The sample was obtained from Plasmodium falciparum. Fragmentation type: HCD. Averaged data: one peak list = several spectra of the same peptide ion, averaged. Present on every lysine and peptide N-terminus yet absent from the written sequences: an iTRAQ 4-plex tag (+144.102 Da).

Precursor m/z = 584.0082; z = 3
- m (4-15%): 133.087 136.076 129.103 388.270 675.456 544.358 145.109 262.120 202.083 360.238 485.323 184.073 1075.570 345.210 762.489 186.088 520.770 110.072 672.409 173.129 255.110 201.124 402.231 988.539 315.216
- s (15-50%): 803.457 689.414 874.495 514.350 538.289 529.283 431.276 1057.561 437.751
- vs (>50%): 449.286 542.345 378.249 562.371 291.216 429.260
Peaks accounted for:
291.216 y1
378.249 y2
449.286 y3
562.371 y4
675.456 y5
762.489 y6
315.216 b2
429.260 b3
542.345 b4
689.414 b5
803.457 b6
874.495 b7
988.539 b8
1075.570 b9
360.238 y2-H2O
431.276 y3-H2O
544.358 y4-H2O
1057.561 b9-H2O
514.350 a4
173.129 internal-SL-CO
184.073 internal-NS-H2O
186.088 internal-NA
201.124 internal-SL
202.083 internal-NS
262.120 internal-FN
145.109 intact tag
Top candidate: GLNIFNANSLLASK
Probability correct: 99%
Modified residues: only the fixed ones
Elemental formula: C73[13C]6H132N20[15N]2O22
Protein: Aminopeptidase N (M1AAP, O96935)
Protein's organism: Plasmodium falciparum
Stretches of unproven order: G1-L2